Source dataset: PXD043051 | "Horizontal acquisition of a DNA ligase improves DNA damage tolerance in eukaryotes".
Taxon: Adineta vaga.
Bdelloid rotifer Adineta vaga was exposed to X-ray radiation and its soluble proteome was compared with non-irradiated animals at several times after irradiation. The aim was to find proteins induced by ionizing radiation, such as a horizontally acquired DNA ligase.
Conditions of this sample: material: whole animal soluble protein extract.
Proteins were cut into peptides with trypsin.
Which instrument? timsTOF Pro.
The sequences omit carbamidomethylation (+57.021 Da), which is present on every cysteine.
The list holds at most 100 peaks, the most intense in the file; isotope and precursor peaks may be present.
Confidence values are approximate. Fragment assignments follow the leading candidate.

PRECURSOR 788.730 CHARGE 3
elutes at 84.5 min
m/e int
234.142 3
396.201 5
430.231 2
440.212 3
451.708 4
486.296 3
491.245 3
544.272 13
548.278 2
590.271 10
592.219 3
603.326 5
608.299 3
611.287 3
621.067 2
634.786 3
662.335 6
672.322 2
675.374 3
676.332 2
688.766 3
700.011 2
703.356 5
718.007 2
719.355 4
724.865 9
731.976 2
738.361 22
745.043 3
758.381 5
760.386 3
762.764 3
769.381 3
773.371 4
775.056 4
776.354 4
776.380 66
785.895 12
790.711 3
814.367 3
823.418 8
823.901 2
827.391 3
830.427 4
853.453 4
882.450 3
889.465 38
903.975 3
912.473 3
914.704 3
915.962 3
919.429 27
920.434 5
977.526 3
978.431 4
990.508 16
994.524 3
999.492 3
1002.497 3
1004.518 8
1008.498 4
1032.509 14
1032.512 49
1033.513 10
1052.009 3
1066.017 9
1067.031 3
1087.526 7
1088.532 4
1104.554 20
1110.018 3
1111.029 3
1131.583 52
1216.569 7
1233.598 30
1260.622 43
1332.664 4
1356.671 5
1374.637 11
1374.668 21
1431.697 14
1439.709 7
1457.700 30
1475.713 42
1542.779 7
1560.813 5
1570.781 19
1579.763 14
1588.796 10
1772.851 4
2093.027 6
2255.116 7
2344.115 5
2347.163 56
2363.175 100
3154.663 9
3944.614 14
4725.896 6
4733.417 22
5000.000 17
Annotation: y2 +SK = 234.142, y4 +EQ = 491.245, y6 +DL = 719.355, y7 +G = 776.380, y8 +L = 889.465, y9 +T = 990.508, y10 +N = 1104.554, y11 +E = 1233.598, y12 +V = 1332.664, y18^3+ = 676.332, b5 = 590.271, b6 +L = 703.356, b8 +SE = 919.429, b9 +L = 1032.512, b10 +V = 1131.583, b11 +E = 1260.622, b12 +N = 1374.668, b13 +T = 1475.713, b13^2+ = 738.361, b14 +L = 1588.796, b15^2+ +G = 823.418, b19^2+ = 1066.017, y10-NH3 = 1087.526, y10-NH3^2+ = 544.272, y11-NH3 = 1216.569, y11-H2O^2+ = 608.299, b13-H2O = 1457.700, b14-H2O = 1570.781, b14-H2O^2+ = 785.895, a9 = 1004.518, a14 = 1560.813, b8 M+1 = 920.434, b9 M+1 = 1033.513, y10-NH3 M+1 = 1088.532
Match: HLSDHLSELVENTLGDLEQSK
Probability correct: 99%
Lower-ranked matches: none in contention
Formula: C100H162N28O38
Theoretical neutral mass: 2363.1605 Da
Cleavages seen: 13 of 20
Precursor neutral mass: 2363.168 Da
Order not fixed by the main ion series: H1-S3, D4-H5, S7-E8, D16-L17, E18-Q19, S20-K21